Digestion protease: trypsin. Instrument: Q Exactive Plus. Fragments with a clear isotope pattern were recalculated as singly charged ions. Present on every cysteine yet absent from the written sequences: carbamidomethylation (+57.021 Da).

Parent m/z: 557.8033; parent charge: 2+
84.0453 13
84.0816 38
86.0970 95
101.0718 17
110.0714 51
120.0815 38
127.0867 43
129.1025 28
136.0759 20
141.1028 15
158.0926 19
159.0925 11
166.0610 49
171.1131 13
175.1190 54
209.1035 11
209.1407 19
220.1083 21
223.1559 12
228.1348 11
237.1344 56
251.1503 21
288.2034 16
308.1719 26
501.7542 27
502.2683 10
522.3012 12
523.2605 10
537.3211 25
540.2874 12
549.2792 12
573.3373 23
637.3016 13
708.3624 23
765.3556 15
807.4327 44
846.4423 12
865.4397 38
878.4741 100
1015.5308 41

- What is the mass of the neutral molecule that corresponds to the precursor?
  M = (m/z − 1.00728) × 2 = 1113.592 Da.

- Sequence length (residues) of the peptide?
  Residues: 10.

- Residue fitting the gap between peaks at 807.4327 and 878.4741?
  Taking the difference yields 71.0414, in agreement with alanine (A), residue mass 71.0371.

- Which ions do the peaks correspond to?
  110.0714 = imm(H) | 120.0815 = imm(F) | 158.0926 = y1-17 | 171.1131 = AV internal | 175.1190 = y1 | 209.1035 = HA internal | 209.1407 = a2 | 237.1344 = b2 | 308.1719 = b3 | 522.3012 = y4 | 708.3624 = y6 | 807.4327 = y7 | 878.4741 = y8 | 1015.5308 = y9

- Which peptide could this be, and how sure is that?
  VHAVADFVTR (99%)

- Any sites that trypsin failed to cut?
  Zero missed sites.

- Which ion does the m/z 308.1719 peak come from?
  Ion b3 is the peak at m/z 308.1719: the first 3 residues (VHA), charge 1+.